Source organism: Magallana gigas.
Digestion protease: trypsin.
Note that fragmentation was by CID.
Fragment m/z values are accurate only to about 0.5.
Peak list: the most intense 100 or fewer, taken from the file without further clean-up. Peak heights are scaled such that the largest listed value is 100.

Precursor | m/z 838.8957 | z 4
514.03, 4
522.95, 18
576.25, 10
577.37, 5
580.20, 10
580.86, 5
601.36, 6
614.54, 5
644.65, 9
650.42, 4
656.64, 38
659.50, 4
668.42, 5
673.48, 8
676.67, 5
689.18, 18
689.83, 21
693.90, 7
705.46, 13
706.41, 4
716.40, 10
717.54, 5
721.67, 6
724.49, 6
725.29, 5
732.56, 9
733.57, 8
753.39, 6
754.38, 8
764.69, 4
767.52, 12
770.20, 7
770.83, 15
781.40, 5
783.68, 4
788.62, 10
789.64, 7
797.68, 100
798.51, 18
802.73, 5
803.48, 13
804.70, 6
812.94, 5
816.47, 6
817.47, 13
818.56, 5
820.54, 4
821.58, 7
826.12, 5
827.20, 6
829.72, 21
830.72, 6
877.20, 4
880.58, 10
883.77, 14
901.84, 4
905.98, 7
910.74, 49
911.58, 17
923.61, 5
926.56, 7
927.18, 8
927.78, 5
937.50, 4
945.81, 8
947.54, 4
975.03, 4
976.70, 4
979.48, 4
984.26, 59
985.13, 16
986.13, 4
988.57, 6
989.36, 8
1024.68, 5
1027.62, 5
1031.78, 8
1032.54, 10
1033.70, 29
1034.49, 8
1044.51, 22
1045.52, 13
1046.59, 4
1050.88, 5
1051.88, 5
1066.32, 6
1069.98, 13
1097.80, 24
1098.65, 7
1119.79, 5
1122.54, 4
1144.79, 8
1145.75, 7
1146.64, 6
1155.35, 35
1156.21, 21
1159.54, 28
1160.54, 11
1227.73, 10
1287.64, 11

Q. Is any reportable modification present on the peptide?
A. Negative.

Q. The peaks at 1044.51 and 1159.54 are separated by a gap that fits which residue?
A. Gap: 115.03 | Match: aspartate (D) | Residue mass: 115.03

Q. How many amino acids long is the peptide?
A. It has 29 residues.

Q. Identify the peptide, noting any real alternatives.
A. EIFHNEGIHSTSIQPEFVQDPLEEGEENK
Certainty: confident

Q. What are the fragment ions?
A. y_9²⁺ at 522.95; y_5 at 576.25; y_5 iso1 at 577.37; y_11²⁺ at 644.65; b_17³⁺ at 656.64; y_6 at 705.46; y_6 iso1 at 706.41; y_13²⁺ at 767.52; b_14-H2O²⁺ at 788.62; b_14²⁺ at 797.68; y_7-NH3 at 817.47; y_7-NH3 iso1 at 818.56; y_15²⁺ at 880.58; b_23³⁺ at 883.77; b_16²⁺ at 910.74; y_8 at 947.54; b_17²⁺ at 984.26; b_27³⁺ or y_27-H2O³⁺ at 1031.78; b_18²⁺ at 1033.70; y_9 at 1044.51; y_9 iso1 at 1045.52; b_19²⁺ at 1097.80; b_20²⁺ at 1155.35; y_10 at 1159.54; y_10 iso1 at 1160.54; y_11 at 1287.64

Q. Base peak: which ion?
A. Peak at m/z 797.68, assigned b_14²⁺: the first 14 residues (EIFHNEGIHSTSIQ), charge 2+.